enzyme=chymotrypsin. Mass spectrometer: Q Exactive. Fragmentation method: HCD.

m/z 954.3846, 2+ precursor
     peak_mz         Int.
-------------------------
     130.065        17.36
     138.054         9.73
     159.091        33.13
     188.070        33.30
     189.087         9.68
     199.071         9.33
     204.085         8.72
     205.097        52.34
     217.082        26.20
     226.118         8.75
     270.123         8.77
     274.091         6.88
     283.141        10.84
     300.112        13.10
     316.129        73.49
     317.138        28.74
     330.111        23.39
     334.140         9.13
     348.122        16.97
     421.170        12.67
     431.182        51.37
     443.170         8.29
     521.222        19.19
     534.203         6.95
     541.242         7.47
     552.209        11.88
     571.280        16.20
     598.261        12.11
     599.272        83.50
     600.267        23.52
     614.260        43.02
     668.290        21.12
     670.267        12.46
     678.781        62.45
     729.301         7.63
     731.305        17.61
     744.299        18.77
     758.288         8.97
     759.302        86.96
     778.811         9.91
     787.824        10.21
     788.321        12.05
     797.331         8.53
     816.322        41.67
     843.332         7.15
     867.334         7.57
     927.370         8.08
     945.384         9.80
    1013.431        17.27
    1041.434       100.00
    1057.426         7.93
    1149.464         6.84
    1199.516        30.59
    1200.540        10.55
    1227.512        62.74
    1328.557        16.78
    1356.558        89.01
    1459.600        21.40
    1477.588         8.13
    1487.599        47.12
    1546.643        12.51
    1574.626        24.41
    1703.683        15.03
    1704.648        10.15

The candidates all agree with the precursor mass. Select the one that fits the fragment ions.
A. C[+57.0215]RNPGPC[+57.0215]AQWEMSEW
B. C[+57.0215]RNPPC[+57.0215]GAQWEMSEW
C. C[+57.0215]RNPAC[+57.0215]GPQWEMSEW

C[+57.0215]RNPAC[+57.0215]GPQWEMSEW, listed as C. The number of matched b and y ions is 19 for A, 19 for B and 23 for C.

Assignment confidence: secure
Peak annotations: [(205.097, "y1 +W"), (334.140, "y2 +E"), (421.170, "y3 +S"), (552.209, "y4 +M"), (867.334, "y6 +WE"), (1149.464, "y9 +GPQ"), (1477.588, "y12 +PAC[+57.0215]"), (317.138, "b2 +C[+57.0215]R"), (431.182, "b3 +N"), (599.272, "b5 +PA"), (759.302, "b6 +C[+57.0215]"), (816.322, "b7 +G"), (1041.434, "b9 +PQ"), (521.222, "b9++"), (1227.512, "b10 +W"), (614.260, "b10++"), (1356.558, "b11 +E"), (678.781, "b11++"), (1487.599, "b12 +M"), (744.299, "b12++"), (1574.626, "b13 +S"), (787.824, "b13++"), (1703.683, "b14 +E"), (316.129, "y2-H2O"), (534.203, "y4-H2O"), (300.112, "b2-NH3"), (670.267, "b11-NH3++"), (778.811, "b13-H2O++"), (843.332, "b14-H2O++"), (571.280, "a5"), (731.305, "a6"), (1199.516, "a10"), (1328.557, "a11"), (1459.600, "a12"), (1546.643, "a13"), (945.384, "precursor-H2O++"), (189.087, "internal-SE-CO"), (199.071, "internal-SE-H2O"), (217.082, "internal-SE"), (226.118, "internal-PQ"), (283.141, "internal-NPA"), (330.111, "internal-EMS-H2O"), (348.122, "internal-EMS"), (443.170, "internal-NPAC[+57.0215]"), (541.242, "internal-PQWE"), (159.091, "W immonium"), (788.321, "b13++ 13C")]